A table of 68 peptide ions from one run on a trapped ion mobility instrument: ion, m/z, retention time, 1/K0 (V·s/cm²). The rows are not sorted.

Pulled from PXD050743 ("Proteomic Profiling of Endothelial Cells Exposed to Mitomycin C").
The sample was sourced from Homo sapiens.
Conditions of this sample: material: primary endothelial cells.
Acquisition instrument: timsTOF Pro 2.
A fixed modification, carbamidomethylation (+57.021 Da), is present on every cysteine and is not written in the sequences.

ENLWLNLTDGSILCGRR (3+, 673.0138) RT 54.8 min; 1/K0 = 0.919
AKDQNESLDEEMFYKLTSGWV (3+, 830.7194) RT 60.1 min; 1/K0 = 0.925
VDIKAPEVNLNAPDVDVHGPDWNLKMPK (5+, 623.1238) RT 48.0 min; 1/K0 = 0.908
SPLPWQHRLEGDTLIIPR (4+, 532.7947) RT 43.5 min; 1/K0 = 0.766
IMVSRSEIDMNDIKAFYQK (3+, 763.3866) RT 40.6 min; 1/K0 = 0.983
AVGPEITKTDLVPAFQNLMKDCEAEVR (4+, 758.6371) RT 53.9 min; 1/K0 = 0.990
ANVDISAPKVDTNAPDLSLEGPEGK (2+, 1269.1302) RT 38.0 min; 1/K0 = 1.264
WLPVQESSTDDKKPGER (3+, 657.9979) RT 16.8 min; 1/K0 = 0.871
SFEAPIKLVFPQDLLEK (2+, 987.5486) RT 59.4 min; 1/K0 = 1.273
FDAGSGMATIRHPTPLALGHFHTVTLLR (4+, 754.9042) RT 44.8 min; 1/K0 = 1.026
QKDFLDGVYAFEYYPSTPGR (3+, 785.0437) RT 51.4 min; 1/K0 = 0.913
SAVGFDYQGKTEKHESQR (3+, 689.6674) RT 9.8 min; 1/K0 = 0.910
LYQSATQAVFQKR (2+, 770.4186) RT 19.5 min; 1/K0 = 1.095
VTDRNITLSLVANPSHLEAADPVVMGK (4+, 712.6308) RT 47.3 min; 1/K0 = 0.977
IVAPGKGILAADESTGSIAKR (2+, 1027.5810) RT 25.0 min; 1/K0 = 1.273
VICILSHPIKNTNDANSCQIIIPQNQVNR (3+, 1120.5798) RT 37.2 min; 1/K0 = 1.122
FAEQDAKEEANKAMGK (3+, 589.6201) RT 14.0 min; 1/K0 = 0.876
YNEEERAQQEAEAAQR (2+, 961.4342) RT 11.2 min; 1/K0 = 1.078
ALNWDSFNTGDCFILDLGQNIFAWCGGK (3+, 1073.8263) RT 64.0 min; 1/K0 = 1.073
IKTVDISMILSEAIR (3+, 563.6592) RT 58.7 min; 1/K0 = 0.788
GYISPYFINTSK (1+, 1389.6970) RT 37.4 min; 1/K0 = 1.549
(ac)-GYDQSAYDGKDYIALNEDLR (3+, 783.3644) RT 33.7 min; 1/K0 = 0.999
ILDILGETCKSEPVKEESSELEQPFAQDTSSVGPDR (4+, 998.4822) RT 47.1 min; 1/K0 = 1.024
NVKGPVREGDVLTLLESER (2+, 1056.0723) RT 40.6 min; 1/K0 = 1.175
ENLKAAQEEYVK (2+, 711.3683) RT 12.8 min; 1/K0 = 1.010
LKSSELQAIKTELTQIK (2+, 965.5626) RT 38.9 min; 1/K0 = 1.213
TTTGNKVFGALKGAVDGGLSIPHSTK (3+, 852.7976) RT 40.1 min; 1/K0 = 1.104
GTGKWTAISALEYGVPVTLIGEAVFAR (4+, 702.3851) RT 62.6 min; 1/K0 = 0.939
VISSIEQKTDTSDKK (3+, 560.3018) RT 8.7 min; 1/K0 = 0.812
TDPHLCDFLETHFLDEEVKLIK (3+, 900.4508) RT 56.2 min; 1/K0 = 1.047
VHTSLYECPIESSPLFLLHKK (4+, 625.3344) RT 44.0 min; 1/K0 = 0.860
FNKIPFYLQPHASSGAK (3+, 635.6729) RT 29.8 min; 1/K0 = 0.909
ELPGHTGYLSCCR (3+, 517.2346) RT 15.9 min; 1/K0 = 0.788
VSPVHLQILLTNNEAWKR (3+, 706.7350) RT 43.3 min; 1/K0 = 0.944
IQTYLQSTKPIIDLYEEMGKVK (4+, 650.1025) RT 54.2 min; 1/K0 = 0.921
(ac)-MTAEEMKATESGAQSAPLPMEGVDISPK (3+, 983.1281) RT 49.6 min; 1/K0 = 1.229
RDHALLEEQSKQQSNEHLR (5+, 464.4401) RT 8.8 min; 1/K0 = 0.808
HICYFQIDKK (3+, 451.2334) RT 17.7 min; 1/K0 = 0.727
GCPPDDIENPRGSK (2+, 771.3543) RT 10.0 min; 1/K0 = 0.981
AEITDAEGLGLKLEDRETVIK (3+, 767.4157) RT 38.4 min; 1/K0 = 0.959
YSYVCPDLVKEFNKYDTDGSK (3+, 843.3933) RT 39.7 min; 1/K0 = 0.983
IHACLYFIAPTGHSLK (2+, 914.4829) RT 35.2 min; 1/K0 = 1.178
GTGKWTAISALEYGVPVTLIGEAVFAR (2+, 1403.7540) RT 62.6 min; 1/K0 = 1.422
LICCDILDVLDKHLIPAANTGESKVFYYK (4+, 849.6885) RT 59.0 min; 1/K0 = 1.029
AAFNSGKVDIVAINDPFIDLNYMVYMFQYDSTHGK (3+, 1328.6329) RT 63.3 min; 1/K0 = 1.153
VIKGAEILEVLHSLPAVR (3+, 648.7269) RT 55.9 min; 1/K0 = 0.907
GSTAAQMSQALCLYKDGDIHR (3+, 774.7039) RT 31.5 min; 1/K0 = 0.988
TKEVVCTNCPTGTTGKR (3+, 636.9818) RT 7.8 min; 1/K0 = 0.848
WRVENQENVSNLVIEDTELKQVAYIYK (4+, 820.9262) RT 51.8 min; 1/K0 = 0.988
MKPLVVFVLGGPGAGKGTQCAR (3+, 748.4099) RT 42.4 min; 1/K0 = 1.063
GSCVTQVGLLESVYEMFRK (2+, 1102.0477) RT 61.2 min; 1/K0 = 1.274
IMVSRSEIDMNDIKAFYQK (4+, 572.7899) RT 40.6 min; 1/K0 = 0.832
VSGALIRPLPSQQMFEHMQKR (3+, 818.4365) RT 33.5 min; 1/K0 = 0.983
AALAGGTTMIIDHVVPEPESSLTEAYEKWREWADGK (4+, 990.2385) RT 60.1 min; 1/K0 = 1.145
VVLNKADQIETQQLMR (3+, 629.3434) RT 27.4 min; 1/K0 = 0.888
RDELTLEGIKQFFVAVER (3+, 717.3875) RT 58.3 min; 1/K0 = 0.955
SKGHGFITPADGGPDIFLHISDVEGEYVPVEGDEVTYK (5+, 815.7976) RT 54.4 min; 1/K0 = 1.047
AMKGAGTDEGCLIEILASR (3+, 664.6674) RT 47.2 min; 1/K0 = 0.859
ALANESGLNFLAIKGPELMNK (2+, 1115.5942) RT 52.6 min; 1/K0 = 1.312
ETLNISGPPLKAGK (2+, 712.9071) RT 25.0 min; 1/K0 = 0.986
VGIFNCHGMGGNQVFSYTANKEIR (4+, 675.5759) RT 37.4 min; 1/K0 = 0.965
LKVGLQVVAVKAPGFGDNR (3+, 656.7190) RT 38.9 min; 1/K0 = 0.918
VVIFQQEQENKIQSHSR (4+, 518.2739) RT 17.1 min; 1/K0 = 0.783
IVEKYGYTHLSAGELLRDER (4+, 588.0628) RT 28.4 min; 1/K0 = 0.877
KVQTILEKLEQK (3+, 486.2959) RT 25.8 min; 1/K0 = 0.756
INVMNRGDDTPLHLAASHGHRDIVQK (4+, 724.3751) RT 21.3 min; 1/K0 = 0.920
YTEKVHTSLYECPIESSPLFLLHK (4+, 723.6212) RT 47.2 min; 1/K0 = 0.954
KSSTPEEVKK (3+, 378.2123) RT 4.2 min; 1/K0 = 0.688